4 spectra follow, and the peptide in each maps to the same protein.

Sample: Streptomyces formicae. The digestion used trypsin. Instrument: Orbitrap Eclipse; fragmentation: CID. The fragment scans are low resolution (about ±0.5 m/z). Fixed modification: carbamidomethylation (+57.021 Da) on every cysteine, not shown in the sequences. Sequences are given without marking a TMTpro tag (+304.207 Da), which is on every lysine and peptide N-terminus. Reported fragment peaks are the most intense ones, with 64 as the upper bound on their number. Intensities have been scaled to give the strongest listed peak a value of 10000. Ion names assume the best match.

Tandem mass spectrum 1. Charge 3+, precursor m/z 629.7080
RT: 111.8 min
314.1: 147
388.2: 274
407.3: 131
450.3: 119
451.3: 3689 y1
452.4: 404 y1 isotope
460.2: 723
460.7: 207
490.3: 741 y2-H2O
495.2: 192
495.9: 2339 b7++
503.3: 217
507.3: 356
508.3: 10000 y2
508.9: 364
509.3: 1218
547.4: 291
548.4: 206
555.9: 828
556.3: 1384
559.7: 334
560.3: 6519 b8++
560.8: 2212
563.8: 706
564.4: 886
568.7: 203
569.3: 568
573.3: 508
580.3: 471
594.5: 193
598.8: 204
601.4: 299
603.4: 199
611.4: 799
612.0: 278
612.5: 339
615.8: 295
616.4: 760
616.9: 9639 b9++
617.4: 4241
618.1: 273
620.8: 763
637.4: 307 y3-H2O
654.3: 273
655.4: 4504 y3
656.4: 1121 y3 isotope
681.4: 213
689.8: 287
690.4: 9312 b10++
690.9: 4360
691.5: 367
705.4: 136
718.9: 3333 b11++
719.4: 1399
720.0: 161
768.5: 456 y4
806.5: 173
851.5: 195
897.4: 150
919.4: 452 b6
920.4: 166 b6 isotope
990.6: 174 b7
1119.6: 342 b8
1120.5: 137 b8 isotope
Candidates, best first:
1. DALTTLAELFGK (almost certain)

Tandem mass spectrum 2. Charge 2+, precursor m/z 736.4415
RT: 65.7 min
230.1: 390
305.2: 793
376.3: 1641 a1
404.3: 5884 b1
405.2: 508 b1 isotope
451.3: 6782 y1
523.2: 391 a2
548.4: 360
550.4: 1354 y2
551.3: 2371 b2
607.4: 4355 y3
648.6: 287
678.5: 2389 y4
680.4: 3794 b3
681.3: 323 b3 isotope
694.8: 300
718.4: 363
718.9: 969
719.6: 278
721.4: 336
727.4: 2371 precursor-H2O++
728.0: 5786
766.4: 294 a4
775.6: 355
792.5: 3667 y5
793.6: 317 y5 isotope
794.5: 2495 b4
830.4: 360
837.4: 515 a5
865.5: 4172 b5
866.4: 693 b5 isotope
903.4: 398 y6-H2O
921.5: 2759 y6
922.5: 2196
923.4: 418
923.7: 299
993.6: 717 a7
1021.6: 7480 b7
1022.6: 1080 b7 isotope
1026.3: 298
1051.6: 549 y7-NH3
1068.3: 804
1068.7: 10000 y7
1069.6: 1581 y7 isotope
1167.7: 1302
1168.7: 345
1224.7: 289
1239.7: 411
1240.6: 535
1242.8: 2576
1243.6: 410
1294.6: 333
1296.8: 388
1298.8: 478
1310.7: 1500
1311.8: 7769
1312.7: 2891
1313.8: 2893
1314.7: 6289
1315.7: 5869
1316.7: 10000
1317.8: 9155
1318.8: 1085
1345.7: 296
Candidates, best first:
1. VFENAGVK (almost certain)

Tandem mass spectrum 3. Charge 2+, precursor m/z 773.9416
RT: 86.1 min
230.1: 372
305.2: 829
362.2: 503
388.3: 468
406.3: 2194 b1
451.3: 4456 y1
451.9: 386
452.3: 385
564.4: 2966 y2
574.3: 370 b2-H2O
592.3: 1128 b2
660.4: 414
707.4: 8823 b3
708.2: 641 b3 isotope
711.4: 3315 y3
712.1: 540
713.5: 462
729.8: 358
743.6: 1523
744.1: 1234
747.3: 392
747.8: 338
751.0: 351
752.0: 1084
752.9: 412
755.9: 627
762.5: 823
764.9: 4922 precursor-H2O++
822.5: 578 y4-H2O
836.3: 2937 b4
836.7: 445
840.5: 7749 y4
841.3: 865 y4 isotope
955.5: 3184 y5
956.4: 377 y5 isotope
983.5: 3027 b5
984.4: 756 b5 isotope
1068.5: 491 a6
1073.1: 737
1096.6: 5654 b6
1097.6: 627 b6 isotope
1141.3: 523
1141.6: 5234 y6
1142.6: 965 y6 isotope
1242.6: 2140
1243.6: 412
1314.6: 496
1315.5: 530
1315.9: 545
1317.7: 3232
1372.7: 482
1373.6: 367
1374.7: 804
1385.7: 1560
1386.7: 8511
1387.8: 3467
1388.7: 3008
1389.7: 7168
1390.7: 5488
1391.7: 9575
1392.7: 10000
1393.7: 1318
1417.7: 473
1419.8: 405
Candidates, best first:
1. TWDEFLK (almost certain)

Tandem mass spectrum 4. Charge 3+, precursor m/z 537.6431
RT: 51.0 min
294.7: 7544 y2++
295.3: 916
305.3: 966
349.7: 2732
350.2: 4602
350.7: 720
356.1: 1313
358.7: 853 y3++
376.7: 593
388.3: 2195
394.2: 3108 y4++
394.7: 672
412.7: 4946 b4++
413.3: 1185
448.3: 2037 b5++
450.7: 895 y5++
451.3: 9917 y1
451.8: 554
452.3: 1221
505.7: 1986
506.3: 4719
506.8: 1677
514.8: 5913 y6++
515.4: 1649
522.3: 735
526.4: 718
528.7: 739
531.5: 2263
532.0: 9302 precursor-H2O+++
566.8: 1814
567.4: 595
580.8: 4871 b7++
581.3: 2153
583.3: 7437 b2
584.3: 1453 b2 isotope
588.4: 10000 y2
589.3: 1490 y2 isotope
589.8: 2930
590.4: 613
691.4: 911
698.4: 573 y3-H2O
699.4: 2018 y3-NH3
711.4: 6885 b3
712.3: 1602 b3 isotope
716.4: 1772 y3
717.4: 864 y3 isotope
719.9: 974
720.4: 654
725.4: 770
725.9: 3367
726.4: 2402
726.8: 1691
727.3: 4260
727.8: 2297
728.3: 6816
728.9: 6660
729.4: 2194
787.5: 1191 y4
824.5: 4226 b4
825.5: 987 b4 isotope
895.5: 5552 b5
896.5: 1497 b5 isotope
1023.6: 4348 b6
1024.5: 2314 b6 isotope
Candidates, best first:
1. YDQLAQHK (almost certain)

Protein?
Alpha-glucosides-binding periplasmic protein AglE (KY5_3136, A0A291Q9P4).

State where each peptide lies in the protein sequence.
VFENAGVK (188-195), TWDEFLK (199-205), YDQLAQHK (245-252), DALTTLAELFGK (262-273).

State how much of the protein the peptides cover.
They cover 35 of 463 residues (8%).